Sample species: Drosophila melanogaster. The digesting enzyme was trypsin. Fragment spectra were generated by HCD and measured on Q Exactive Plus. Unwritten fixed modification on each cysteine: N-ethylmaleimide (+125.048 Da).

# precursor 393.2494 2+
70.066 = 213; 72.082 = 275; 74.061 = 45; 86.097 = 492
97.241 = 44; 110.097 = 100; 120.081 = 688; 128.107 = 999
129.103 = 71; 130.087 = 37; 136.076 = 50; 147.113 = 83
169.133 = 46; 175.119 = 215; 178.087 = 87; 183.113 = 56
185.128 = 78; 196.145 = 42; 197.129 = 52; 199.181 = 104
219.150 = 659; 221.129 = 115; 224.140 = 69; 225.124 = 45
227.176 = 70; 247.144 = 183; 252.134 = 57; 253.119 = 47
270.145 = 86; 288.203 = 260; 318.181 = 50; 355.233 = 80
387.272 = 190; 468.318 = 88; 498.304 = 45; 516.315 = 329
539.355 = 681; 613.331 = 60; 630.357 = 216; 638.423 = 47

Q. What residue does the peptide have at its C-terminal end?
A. That is arginine (R).

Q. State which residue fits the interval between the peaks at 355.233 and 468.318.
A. A difference of 113.085 is observed; it matches leucine or isoleucine (L/I), residue mass 113.084.

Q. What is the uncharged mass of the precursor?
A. Neutral mass = 2 × (m/z − 1.00728) = 784.484 Da.

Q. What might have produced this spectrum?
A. FVALVAR[+10.0083], confident

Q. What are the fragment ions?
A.
72.082  V immonium
86.097  L/I immonium
120.081  F immonium
185.128  y1
219.150  a2
247.144  b2
318.181  b3
355.233  y3
468.318  y4
539.355  y5
638.423  y6